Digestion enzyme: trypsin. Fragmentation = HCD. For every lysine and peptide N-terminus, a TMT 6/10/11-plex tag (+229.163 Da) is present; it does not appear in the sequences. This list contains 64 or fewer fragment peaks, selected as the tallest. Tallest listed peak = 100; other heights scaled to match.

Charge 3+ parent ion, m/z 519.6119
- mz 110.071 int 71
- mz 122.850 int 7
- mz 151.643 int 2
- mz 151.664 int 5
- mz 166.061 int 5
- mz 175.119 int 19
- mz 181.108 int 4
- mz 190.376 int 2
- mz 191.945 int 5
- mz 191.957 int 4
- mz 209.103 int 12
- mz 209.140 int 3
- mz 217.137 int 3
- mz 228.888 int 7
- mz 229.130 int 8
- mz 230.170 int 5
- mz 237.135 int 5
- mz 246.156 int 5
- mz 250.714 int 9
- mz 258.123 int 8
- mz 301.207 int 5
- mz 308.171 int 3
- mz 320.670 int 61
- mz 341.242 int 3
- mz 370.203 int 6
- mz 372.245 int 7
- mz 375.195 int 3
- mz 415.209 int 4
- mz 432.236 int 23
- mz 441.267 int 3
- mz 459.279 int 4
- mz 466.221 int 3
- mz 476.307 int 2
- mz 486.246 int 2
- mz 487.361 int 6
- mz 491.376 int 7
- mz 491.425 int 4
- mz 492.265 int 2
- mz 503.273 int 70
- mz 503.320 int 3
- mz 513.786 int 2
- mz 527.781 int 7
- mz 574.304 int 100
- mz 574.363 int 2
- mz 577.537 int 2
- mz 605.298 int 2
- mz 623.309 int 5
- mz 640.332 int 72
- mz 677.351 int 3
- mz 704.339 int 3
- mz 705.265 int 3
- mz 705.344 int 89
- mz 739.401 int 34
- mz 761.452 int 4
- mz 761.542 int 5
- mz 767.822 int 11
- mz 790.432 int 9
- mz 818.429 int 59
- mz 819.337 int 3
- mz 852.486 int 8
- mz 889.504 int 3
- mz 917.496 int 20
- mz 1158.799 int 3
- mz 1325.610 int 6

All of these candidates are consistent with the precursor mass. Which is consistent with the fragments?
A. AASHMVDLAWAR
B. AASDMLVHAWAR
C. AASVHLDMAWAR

B, sequence AASDMLVHAWAR.

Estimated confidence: 99%
Assignments: 110.071 imm. H, 175.119 y1, 181.108 int HA-CO, 209.103 int HA, 209.140 int VH-CO, 229.130 y2-NH3, 230.170 tag ion, 237.135 int VH, 246.156 y2, 258.123 int AW, 301.207 b1, 308.171 int VHA, 320.670 y5^2, 370.203 y6^2, 372.245 b2, 415.209 y3-NH3, 432.236 y3, 441.267 b3-H2O, 459.279 b3, 466.221 int HAWA, 486.246 y4-NH3, 492.265 y8^2, 503.273 y4, 527.781 b8^2, 574.304 b4, 623.309 y5-NH3, 640.332 y5, 677.351 a5, 705.344 b5, 739.401 y6, 790.432 a6, 818.429 b6, 852.486 y7, 889.504 a7, 917.496 b7